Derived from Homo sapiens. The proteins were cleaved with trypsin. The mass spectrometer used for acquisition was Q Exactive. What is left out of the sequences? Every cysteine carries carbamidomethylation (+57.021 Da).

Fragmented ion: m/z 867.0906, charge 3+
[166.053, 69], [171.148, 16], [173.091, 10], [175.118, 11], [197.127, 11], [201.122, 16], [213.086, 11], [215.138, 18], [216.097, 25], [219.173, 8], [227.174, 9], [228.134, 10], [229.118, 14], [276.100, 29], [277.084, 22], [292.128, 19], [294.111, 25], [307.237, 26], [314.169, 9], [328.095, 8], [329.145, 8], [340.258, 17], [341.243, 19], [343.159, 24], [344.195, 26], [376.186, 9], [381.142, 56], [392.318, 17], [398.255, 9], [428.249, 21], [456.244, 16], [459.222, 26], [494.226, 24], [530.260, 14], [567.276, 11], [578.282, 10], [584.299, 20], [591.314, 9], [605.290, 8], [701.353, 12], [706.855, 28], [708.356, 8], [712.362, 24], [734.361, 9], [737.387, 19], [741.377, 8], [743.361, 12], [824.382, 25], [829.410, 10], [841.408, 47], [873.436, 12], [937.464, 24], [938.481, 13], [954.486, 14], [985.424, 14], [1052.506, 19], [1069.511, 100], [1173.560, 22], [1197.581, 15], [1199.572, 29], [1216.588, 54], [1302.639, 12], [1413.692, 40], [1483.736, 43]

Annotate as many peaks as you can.
y1 at 166.053, y2 at 294.111, y3 at 381.142, y4 at 494.226, y8 at 985.424, b2 at 229.118, b3 at 343.159, b4 at 456.244, b5 at 584.299, b6 at 712.362, b7 at 841.408, b8 at 954.486, b9 at 1069.511, b10 at 1216.588, y2-H2O at 276.100, y2-NH3 at 277.084, b5-NH3 at 567.276, b7-NH3 at 824.382, b8-NH3 at 937.464, b12-NH3 at 1413.692, b13-H2O at 1483.736, a2 at 201.122, a4 at 428.249, TA internal at 173.091, LT-H2O internal at 197.127, LT internal at 215.138, SQ internal at 216.097, NL internal at 228.134, YQ internal at 292.128, AEL internal at 314.169, QAE internal at 329.145, IDF internal at 376.186

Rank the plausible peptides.
LDNLQQEIDFLTALYQAELSQM[Oxidation] - very high, 99%

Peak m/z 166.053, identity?
m/z 166.053 is identified as y1, representing the last residue (M), charge 1+.